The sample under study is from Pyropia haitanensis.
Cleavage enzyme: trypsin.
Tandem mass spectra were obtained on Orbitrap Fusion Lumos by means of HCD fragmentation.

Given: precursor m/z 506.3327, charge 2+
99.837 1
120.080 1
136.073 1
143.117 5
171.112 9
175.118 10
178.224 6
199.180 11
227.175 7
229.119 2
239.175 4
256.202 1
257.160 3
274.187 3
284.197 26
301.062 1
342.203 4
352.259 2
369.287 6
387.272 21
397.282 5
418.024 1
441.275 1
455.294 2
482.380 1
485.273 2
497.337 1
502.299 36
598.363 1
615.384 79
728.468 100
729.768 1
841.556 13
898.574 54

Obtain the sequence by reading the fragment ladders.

Since the precursor at m/z 506.3327 has charge 2+, its neutral mass is 1010.651 Da.

y series, read from the C-terminus, starting from water plus a proton (19.018):
y1 175.118: +156.100 = R
y2 274.187: +99.069 = V
y3 387.272: +113.085 = L/I
y4 502.299: +115.027 = D
y5 615.384: +113.085 = L/I
y6 728.468: +113.084 = L/I
y7 841.556: +113.088 = L/I
y8 898.574: +57.018 = G
Intact peptide (MH+) less the final y ion: 113.08 = L/I

Series: b; read from: N-terminus; start: a proton (1.007):
b2 171.112: +170.105 = a gap that fits A + V, or G + L/I (order open)
b3 284.197: +113.085 = L/I
b4 397.282: +113.085 = L/I

The matched peptide is LGILLDLVR, calculated mass 1010.649 Da. These steps cannot tell L from I.

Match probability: 99%
Annotation:
ion	m/z
y1	175.118
y2	274.187
y3	387.272
y4	502.299
y5	615.384
y6	728.468
y7	841.556
y8	898.574
b2	171.112
b3	284.197
b4	397.282
y2-NH3	257.160
y4-NH3	485.273
y5-NH3	598.363
y8-NH3^2+	441.275
a2	143.117
a3	256.202
a4	369.287
internal IL-CO	199.180
internal IL	227.175
internal LD	229.119
internal LLD	342.203